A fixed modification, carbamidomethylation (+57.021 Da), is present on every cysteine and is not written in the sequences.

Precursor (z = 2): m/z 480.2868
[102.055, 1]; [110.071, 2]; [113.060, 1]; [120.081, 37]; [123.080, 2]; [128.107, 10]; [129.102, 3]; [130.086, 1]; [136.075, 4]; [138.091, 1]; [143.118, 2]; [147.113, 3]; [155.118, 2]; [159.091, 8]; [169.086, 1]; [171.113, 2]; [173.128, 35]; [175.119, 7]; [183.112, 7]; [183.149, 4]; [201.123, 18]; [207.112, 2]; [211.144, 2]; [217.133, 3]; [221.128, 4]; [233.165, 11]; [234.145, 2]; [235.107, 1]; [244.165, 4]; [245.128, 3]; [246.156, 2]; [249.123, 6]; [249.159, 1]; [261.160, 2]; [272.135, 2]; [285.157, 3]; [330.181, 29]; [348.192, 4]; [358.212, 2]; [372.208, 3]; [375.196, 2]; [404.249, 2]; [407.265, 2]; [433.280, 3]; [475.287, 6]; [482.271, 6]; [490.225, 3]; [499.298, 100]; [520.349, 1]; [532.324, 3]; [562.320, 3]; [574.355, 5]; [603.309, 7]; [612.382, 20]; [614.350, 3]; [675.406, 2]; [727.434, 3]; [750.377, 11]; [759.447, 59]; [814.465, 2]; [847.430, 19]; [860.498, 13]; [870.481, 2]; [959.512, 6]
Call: VTFIPLNR
Probability correct: 99%
Modified residues: none
Chemical formula: C45H74N12O11
Calculated monoisotopic mass: 958.5600 Da
Precursor mass error: -1.0 ppm
Share of listed intensity explained: 71%
Backbone bonds with an ion: 5 of 7
Precursor neutral mass: 958.559 Da
Order taken from the database: P5-N7
Assigned peaks: 120.081 is imm F | 173.128 is a2 | 175.119 is y1 | 183.112 is b2-H2O | 183.149 is IP-CO internal | 201.123 is b2 | 211.144 is IP internal | 221.128 is TF-CO internal | 233.165 is FI-CO internal | 249.123 is TF internal | 261.160 is FI internal | 272.135 is y2-NH3 | 330.181 is b3-H2O | 348.192 is b3 | 358.212 is FIP internal | 482.271 is y4-NH3 | 499.298 is y4 | 612.382 is y5 | 759.447 is y6 | 860.498 is y7

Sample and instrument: Sample species: Nicotiana benthamiana. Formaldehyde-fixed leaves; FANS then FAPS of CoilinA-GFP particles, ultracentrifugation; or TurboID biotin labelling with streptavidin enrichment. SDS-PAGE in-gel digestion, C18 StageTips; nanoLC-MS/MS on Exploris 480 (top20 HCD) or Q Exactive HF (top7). The peptides come from proteins digested with trypsin. Fragment peaks have been charge-reduced to 1+ wherever their charge could be determined.